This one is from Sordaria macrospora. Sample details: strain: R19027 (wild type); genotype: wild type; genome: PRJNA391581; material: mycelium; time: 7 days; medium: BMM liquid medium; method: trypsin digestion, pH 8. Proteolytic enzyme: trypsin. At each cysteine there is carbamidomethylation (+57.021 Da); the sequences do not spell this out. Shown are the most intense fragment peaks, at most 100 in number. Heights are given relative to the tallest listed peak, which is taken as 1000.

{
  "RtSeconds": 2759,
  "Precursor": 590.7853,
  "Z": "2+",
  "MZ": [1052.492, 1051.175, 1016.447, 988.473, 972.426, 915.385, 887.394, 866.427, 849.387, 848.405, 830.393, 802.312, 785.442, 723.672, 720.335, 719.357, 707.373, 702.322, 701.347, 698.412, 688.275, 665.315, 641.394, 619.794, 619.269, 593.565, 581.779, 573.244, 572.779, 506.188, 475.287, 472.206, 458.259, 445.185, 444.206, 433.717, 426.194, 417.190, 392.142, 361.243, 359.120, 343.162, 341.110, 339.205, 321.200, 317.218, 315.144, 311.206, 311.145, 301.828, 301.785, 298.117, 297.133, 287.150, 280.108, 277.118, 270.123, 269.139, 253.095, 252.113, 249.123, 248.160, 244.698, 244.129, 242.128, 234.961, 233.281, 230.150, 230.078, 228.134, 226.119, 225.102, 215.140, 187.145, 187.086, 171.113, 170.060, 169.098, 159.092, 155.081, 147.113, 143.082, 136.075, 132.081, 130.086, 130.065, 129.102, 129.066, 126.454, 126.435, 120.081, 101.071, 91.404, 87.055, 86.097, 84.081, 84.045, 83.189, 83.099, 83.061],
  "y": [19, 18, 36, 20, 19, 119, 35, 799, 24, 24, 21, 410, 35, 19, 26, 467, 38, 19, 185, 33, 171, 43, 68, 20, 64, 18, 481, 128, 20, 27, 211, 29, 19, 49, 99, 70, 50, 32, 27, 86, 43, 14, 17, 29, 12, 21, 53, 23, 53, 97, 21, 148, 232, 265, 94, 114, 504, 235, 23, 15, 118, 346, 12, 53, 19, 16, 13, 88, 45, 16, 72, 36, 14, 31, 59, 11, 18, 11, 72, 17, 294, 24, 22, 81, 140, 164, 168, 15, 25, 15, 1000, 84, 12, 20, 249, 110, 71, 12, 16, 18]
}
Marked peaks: 147.113 = y_1 +K | 248.160 = y_2 +T | 361.243 = y_3 +L | 475.287 = y_4 +N | 719.357 = y_6 +ED | 866.427 = y_7 +F | 433.717 = y_7(2+) | 1052.492 = y_8 +W | 315.144 = b_2 +QW | 129.102 = y_1-H2O | 130.086 = y_1-NH3 | 230.150 = y_2-H2O | 458.259 = y_4-NH3 | 701.347 = y_6-H2O | 702.322 = y_6-NH3 | 848.405 = y_7-H2O | 849.387 = y_7-NH3 | 297.133 = b_2-H2O | 298.117 = b_2-NH3 | 444.206 = b_3-H2O | 445.185 = b_3-NH3 | 573.244 = b_4-H2O | 688.275 = b_5-H2O | 802.312 = b_6-H2O | 915.385 = b_7-H2O | 1016.447 = b_8-H2O | 101.071 = a_1 | 287.150 = a_2 | 581.779 = p-H2O(2+) | 187.145 = internal LT-CO | 215.140 = internal LT | 228.134 = internal NL | 230.078 = internal DN | 249.123 = internal FE-CO | 277.118 = internal FE | 341.110 = internal EDN-H2O | 343.162 = internal DNL | 359.120 = internal EDN | 392.142 = internal FED | 472.206 = internal EDNL | 506.188 = internal FEDN | 84.045 = immonium E-H2O | 84.081 = immonium K-NH3 | 86.097 = immonium L/I | 87.055 = immonium N | 120.081 = immonium F | 159.092 = immonium W
Shortlist:
* QWFEDNLTK: 99%
Chemical formula: C54H77N13O17
Precursor mass error: +0.0 ppm
Intensity explained: 75%
Bonds covered: 7 of 8
From protein: Activator of Hsp90 ATPase AHSA1-like N-terminal domain-containing protein (SMACR_00671, A0A8S8ZWQ8)
Taxon: Sordaria macrospora